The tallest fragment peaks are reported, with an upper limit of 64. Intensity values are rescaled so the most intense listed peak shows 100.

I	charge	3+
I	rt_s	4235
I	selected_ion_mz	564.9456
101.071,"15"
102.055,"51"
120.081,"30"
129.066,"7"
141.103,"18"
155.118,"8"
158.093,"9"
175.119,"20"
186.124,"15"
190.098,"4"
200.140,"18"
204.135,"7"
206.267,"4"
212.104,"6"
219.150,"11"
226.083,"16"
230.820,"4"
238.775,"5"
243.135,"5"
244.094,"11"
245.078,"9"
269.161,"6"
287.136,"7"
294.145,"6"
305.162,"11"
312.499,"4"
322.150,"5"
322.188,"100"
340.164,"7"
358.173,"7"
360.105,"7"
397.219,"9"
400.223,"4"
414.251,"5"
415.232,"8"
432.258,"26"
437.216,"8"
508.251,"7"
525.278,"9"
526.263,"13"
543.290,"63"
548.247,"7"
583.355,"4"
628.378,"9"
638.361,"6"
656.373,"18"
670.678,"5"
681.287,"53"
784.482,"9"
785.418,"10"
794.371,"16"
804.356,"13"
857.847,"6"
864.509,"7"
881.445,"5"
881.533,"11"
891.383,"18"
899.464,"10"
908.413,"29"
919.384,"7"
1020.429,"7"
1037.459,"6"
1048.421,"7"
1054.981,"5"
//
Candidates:
1) [Carbamidomethyl]-KAGTQIENIDEDFR - 0.75
Observed mass: 1691.815 Da
Ions assigned: 322.19 is y2; 543.29 is b5; 681.29 is y5; 102.06 is immonium E; 120.08 is b2-H2O^2; 908.41 is y7; 175.12 is y1; 656.37 is b6; 891.38 is y7-NH3; 226.08 is int EN-H2O; 794.37 is y6; 186.12 is b1; 101.07 is immonium Q; 526.26 is b5-NH3; 305.16 is y2-NH3; 244.09 is int EN; 785.42 is b7; 899.46 is b8; 397.22 is b4-H2O; 525.28 is b5-H2O; 158.09 is y1-NH3; 628.38 is a6; 245.08 is int DE; 415.23 is b4; 437.22 is y3; 548.25 is y4-H2O; 358.17 is int AGTQ; 1020.43 is y8-NH3; 360.11 is int DED; 129.07 is int AG; 287.14 is int GTQ; 1037.46 is y8; 638.36 is b6-H2O; 243.14 is int IE; 881.45 is b8-H2O; 400.22 is int GTQI

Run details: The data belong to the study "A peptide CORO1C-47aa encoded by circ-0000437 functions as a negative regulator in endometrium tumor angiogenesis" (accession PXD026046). The sample material stems from Homo sapiens. Proteins bound to the tagged peptide were pulled down from two endometrial cancer cell lines with anti-HA antibody and compared with IgG control pull-downs to find interaction partners. Sample details: strain: Ishikawa; material: cells; treatment: anti-HA immunoprecipitation. Digestion enzyme: trypsin. Instrument used: LTQ Orbitrap Elite. Fragmentation used: HCD.